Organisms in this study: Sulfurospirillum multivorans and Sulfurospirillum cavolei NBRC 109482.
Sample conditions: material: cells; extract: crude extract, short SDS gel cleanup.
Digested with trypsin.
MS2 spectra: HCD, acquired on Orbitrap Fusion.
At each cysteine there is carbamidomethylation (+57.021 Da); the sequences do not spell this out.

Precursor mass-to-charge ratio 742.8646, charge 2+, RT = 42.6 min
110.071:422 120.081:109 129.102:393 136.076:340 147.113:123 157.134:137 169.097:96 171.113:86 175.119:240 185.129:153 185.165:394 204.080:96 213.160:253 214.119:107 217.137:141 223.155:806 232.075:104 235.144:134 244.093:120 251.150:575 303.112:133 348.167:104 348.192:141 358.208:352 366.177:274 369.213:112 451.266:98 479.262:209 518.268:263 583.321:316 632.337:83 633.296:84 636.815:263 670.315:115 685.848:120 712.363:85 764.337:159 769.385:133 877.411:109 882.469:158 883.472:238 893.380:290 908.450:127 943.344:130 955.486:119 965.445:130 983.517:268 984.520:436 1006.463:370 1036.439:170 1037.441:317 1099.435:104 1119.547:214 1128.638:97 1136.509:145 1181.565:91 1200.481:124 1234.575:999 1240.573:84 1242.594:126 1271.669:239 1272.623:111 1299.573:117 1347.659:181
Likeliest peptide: HIDIIEMDAASNR (prob. 99%)
Modified residues: none | Intensity explained: 40% | Bond coverage: 9 of 12 | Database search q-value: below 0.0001 | Stretches of unproven order: A9-N12
Explained peaks:
  110.071 imm H
  175.119 y1
  223.155 a2
  251.150 b2
  348.167 b3-H2O
  366.177 b3
  451.266 a4
  479.262 b4
  518.268 y5
  633.296 y6
  764.337 y7
  893.380 y8
  1006.463 y9
  1119.547 y10
  1234.575 y11
  1347.659 y12
Looks chimeric with: LVSSITGIEPQPNK [z=2] - y1 147.113, b2 213.160, y3 358.208, y5 583.321, y6 712.363, y8 882.469, y9 983.517